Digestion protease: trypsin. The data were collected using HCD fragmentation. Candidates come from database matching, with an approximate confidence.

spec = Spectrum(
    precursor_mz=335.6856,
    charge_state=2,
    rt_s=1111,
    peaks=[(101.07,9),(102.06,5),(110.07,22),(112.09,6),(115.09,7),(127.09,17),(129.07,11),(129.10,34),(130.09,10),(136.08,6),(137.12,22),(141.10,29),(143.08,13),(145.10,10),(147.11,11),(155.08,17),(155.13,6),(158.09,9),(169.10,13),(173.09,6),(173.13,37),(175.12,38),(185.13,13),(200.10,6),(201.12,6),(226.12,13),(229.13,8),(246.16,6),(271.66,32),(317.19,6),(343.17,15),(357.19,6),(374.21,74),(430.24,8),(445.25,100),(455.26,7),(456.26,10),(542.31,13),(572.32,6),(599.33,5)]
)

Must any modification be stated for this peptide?
No reportable modification.

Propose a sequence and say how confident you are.
AGPAGAAR
Estimated confidence: 99%
Also possible: nothing close

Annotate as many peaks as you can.
a2 = 101.07, immonium R-NH3 = 112.09, internal AA-CO = 115.09, internal GP-CO = 127.09, b2 = 129.07, internal PA-CO = 141.10, internal AA = 143.08, internal GP = 155.08, y1-NH3 = 158.09, internal PA = 169.10, y1 = 175.12, internal AGA = 200.10, b3 = 226.12, y2-NH3 = 229.13, y2 = 246.16, y6^2 = 271.66, y3 = 317.19, y4-NH3 = 357.19, y4 = 374.21, y5 = 445.25, y6 = 542.31, y7 = 599.33

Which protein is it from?
LEM domain-containing protein 2 (LEMD2, Q8NC56), residues 190 to 197.

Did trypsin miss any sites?
Count: 0.

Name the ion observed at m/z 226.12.
That's b3 at m/z 226.12, in other words the first 3 residues (AGP), charge 1+.

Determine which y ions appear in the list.
y1, y2, y3, y4, y5, y6 and y7.